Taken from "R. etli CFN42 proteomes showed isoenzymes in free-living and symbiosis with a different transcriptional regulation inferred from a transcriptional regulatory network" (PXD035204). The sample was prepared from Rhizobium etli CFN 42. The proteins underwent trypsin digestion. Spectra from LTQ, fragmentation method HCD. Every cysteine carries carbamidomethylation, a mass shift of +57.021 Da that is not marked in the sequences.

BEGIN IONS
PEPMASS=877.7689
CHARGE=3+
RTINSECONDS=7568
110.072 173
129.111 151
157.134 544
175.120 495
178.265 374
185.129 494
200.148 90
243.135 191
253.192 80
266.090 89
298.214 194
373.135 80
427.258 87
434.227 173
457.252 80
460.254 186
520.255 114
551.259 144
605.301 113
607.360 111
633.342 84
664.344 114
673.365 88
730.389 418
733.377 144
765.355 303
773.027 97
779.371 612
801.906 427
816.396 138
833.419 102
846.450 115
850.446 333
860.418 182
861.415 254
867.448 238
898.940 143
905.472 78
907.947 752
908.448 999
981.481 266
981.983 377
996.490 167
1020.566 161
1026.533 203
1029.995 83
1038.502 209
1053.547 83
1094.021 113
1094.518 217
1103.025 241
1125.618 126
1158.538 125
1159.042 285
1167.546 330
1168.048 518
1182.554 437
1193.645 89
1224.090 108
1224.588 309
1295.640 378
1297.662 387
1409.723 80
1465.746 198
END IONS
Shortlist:
1. ALIEENFPDHGILGEEHGNVGLDR	confident
Mods: none
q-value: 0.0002
Species: Rhizobium etli
Observed mass: 2630.285 Da
Stretches of unproven order: A1-L2, P8-D9, G11-I12, G14-E15, N19-V20, G21-D23
Ion assignments: 110.072 imm H, 157.134 a2, 175.120 y1, 185.129 b2, 243.135 IE internal, 298.214 b3, 373.135 EEN internal, 427.258 b4, 434.227 y8^2, 460.254 y4, 520.255 PDHGI internal, 633.342 PDHGIL internal, 673.365 y6, 730.389 y7, 733.377 y14^2, 801.906 y15^2, 816.396 y22^3, 867.448 y8, 898.940 y17-H2O^2, 907.947 y17^2, 908.448 y17^2+i, 981.481 y18^2, 981.983 y18^2+i, 996.490 y9, 1029.995 y19-NH3^2, 1038.502 y19^2, 1094.021 y20-H2O^2, 1094.518 y20-NH3^2, 1103.025 y20^2, 1158.538 y21-H2O^2, 1159.042 y21-NH3^2, 1167.546 y21^2, 1168.048 y21^2+i, 1182.554 y11, 1224.090 y22^2, 1224.588 y22^2+i, 1295.640 y12, 1465.746 y14